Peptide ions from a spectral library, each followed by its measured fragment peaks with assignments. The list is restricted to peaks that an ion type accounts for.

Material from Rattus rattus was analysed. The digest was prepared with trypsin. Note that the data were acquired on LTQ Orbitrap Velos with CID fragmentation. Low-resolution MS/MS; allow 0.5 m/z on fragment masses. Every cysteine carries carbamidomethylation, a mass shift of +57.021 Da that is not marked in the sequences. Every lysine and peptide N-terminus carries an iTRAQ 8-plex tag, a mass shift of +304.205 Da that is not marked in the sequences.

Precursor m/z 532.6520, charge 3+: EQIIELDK
```text
338.36 = 13 (b3++)
340.36 = 13 (y3++)
394.94 = 36 (b4++)
404.94 = 7 (y4++)
433.39 = 2 (y1-H2O)
451.41 = 49 (y1)
452.43 = 8 (y1 13C)
459.47 = 65 (b5++)
461.43 = 12 (y5++)
548.43 = 4 (y2-H2O)
562.36 = 17 (b2)
563.36 = 3 (b2 13C)
566.39 = 100 (y2)
567.37 = 15 (y2 13C)
675.48 = 59 (b3)
676.49 = 13 (b3 13C)
679.50 = 35 (y3)
680.50 = 8 (y3 13C)
788.58 = 23 (b4)
789.58 = 6 (b4 13C)
808.56 = 27 (y4)
809.56 = 8 (y4 13C)
917.61 = 46 (b5)
918.58 = 18 (b5 13C)
921.63 = 3 (y5)
1162.72 = 4 (y7)
```
Confidence: 99%

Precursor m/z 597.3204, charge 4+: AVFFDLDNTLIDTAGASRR
```text
376.31 = 16 (b1)
475.36 = 65 (b2)
476.42 = 9 (b2 13C)
530.49 = 13 (y10++)
622.41 = 69 (b3)
623.40 = 21 (b3 13C)
629.10 = 10 (y12-H2O++)
638.22 = 58 (y12++ or y17+++)
695.63 = 100 (y13++)
743.12 = 8 (y14-H2O++)
752.19 = 56 (y14++)
769.47 = 7 (b4)
770.49 = 4 (b4 13C)
809.73 = 78 (y15++)
883.25 = 32 (y16++)
884.43 = 35 (b5)
```
Confidence: 99%

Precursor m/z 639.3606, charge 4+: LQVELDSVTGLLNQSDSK
```text
418.38 = 13 (b1)
451.40 = 21 (y1)
491.89 = 12 (y6++)
538.38 = 26 (y2)
546.35 = 23 (b2)
548.47 = 19 (y7++)
645.51 = 33 (b3 or b9++)
653.51 = 16 (y3)
665.17 = 29 (b10-H2O++)
684.19 = 100 (y10++)
730.77 = 16 (b11++)
733.70 = 11 (y11++)
740.44 = 21 (y4)
768.09 = 6 (y12-H2O++)
774.52 = 29 (b4)
775.55 = 10 (b4 13C)
787.28 = 15 (b12++)
834.77 = 18 (y13++)
887.67 = 9 (b5)
891.31 = 13 (y14++)
955.88 = 10 (y15++)
982.70 = 5 (y6)
1071.67 = 23 (b7-H2O)
1089.56 = 6 (b7)
```
Confidence: 99%

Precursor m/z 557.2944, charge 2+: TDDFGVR
```text
175.15 = 5 (y1)
478.36 = 100 (y4)
479.34 = 21 (y4 13C)
503.34 = 4 (b2-H2O)
521.32 = 25 (b2)
522.38 = 7 (b2 13C)
593.28 = 26 (y5)
594.30 = 6 (y5 13C)
618.25 = 7 (b3-H2O)
619.23 = 2 (b3-H2O 13C)
636.20 = 51 (b3)
637.22 = 9 (b3 13C)
708.22 = 6 (y6)
709.19 = 2 (y6 13C)
```
Confidence: 99%

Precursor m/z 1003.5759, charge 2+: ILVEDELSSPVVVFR
```text
305.20 = 6 (y2-NH3)
390.35 = 11 (a1)
418.38 = 77 (b1)
419.40 = 9 (b1 13C)
421.29 = 5 (y3)
531.37 = 59 (b2)
532.34 = 8 (b2 13C)
602.47 = 9 (a3)
630.48 = 41 (b3)
631.46 = 9 (b3 13C)
716.51 = 22 (y6)
717.56 = 11 (y6 13C)
759.56 = 23 (b4)
760.60 = 9 (b4 13C)
803.56 = 33 (y7)
804.57 = 14 (y7 13C)
873.62 = 7 (y8-NH3)
874.63 = 76 (b5)
875.59 = 31 (b5 13C)
890.61 = 46 (y8)
891.64 = 19 (y8 13C)
975.64 = 14 (a6)
1115.60 = 7 (y10-NH3)
1116.69 = 29 (b7)
1117.72 = 12 (b7 13C)
1132.68 = 67 (y10)
1133.68 = 40 (y10 13C)
1203.57 = 14 (b8)
1247.69 = 35 (y11)
1248.69 = 24 (y11 13C)
1272.67 = 15 (b9-H2O)
1273.80 = 8 (b9-H2O 13C)
1290.76 = 7 (b9)
1358.77 = 10 (y12-H2O)
1359.69 = 10 (y12-NH3)
1376.73 = 70 (y12)
1377.73 = 49 (y12 13C)
1475.75 = 50 (y13)
1476.78 = 33 (y13 13C)
1486.93 = 6 (b11)
1588.83 = 100 (y14)
1589.85 = 81 (y14 13C)
1684.97 = 10 (b13)
1686.08 = 7 (b13 13C)
```
Confidence: 99%

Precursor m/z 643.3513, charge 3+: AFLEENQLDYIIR
```text
288.27 = 22 (y2)
376.32 = 26 (b1)
401.35 = 27 (y3)
402.32 = 6 (y3 13C)
495.43 = 5 (a2)
518.00 = 7 (y8++)
523.32 = 54 (b2)
524.34 = 10 (b2 13C)
564.39 = 39 (y4)
565.32 = 11 (y4 13C)
568.95 = 90 (b7++)
582.40 = 7 (y9++)
608.42 = 15 (a3)
616.60 = 13 (b8-H2O++)
679.43 = 100 (y5)
680.43 = 35 (y5 13C)
682.80 = 23 (b9++)
764.67 = 41 (b10++)
765.54 = 50 (b4)
766.50 = 15 (b4 13C)
792.54 = 71 (y6)
793.54 = 29 (y6 13C)
821.24 = 72 (b11++)
877.79 = 64 (b12++)
894.58 = 28 (b5)
895.60 = 9 (b5 13C)
920.54 = 12 (y7)
921.64 = 7 (y7 13C)
1034.53 = 9 (y8)
1035.67 = 7 (y8 13C)
1136.57 = 12 (b7)
1137.61 = 6 (b7 13C)
1364.74 = 6 (b9)
```
Confidence: 99%